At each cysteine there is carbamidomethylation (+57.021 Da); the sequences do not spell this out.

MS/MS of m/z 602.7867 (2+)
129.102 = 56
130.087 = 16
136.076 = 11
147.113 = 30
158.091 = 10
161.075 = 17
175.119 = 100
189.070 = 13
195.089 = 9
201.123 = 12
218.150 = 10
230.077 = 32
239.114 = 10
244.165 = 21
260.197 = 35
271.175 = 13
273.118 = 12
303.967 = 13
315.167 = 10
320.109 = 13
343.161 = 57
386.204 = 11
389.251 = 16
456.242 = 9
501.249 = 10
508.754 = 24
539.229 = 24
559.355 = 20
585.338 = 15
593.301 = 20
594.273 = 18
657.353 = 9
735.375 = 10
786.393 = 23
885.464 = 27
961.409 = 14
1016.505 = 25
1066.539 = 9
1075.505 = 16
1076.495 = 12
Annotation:
129.10  y1-H2O
130.09  y1-NH3
147.11  y1
161.08  a2
189.07  b2
244.17  y2
320.11  b3
501.25  y4
508.75  y8(2+)
594.27  p-NH3(2+)
657.35  y5
786.39  y6
885.46  y7
961.41  b8
1016.51  y8
Leading candidate: GMMVERPCPK
Estimated confidence: confident, 99%
Molecular formula: C49H85N15O14S3 | Calculated mass: 1203.5563 Da | Intensity explained: 39% | Cleavages seen: 7 of 9 | Protein match: Adhesion G protein-coupled receptor L2 (ADGRL2, O95490) | Position in protein: 485-494 | Organism: Homo sapiens | Neutral mass: 1203.559 Da | Order not fixed by the main ion series: G1-M2, P7-C8

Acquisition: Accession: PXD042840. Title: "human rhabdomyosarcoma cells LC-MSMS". The biological source of the sample is Homo sapiens. Digested with trypsin. Acquisition: HCD on Q Exactive HF.